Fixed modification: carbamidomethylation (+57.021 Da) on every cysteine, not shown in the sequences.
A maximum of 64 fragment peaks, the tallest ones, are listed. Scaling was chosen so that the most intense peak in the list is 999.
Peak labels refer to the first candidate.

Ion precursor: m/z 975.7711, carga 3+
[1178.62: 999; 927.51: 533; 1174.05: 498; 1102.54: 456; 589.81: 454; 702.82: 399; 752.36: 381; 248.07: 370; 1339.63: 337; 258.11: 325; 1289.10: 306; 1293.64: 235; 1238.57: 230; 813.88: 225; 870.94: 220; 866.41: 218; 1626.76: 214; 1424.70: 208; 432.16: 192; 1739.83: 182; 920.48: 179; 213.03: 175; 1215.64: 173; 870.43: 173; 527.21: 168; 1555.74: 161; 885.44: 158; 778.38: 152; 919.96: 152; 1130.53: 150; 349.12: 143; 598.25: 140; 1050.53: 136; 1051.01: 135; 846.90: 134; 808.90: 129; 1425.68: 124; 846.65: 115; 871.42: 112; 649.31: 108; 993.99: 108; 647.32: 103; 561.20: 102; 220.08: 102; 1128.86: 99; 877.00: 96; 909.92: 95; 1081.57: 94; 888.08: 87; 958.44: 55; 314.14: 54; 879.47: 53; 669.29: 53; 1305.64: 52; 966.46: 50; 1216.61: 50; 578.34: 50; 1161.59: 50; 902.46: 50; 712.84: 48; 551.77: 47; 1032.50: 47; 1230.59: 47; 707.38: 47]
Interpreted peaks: 578.34 y4, 707.38 y5 +E, 879.47 y7 +TA, 1081.57 y9 +TT, 1178.62 y10 +P, 589.81 y10++, 1293.64 y11 +D, 647.32 y11++, 1424.70 y12 +M, 712.84 y12++, 1555.74 y13 +M, 1626.76 y14 +A, 813.88 y14++, 1739.83 y15 +L, 870.43 y15++, 919.96 y16++ +V, 1050.53 y18++ +NF, 1130.53 y19++ +C, 1174.05 y20++ +S, 1238.57 y21++ +E, 1289.10 y22++ +T, 1339.63 y23++ +T, 248.07 b2 +SC, 349.12 b3 +T, 1161.59 y10-NH3, 432.16 b4-H2O, 561.20 b5-H2O, 220.08 a2, 258.11 internal-EQ, 314.14 internal-DPT, 870.94 y15++ isotope
Proposed peptide: SCTTESCNFVLAMMDPTTTAEQRFK
Confidence: secure
Theoretical neutral mass: 2924.2813 Da
Mass error: +3.5 ppm
Intensity explained: 57%
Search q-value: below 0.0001
Measured neutral mass: 2924.291 Da
Order not fixed by the main ion series: S1-C2, N8-F9, T19-A20, Q22-K25

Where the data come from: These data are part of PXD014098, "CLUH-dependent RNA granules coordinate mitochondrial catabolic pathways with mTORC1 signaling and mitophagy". The sample was taken from Mus musculus. Digested with trypsin. Which instrument and fragmentation? Q Exactive and HCD.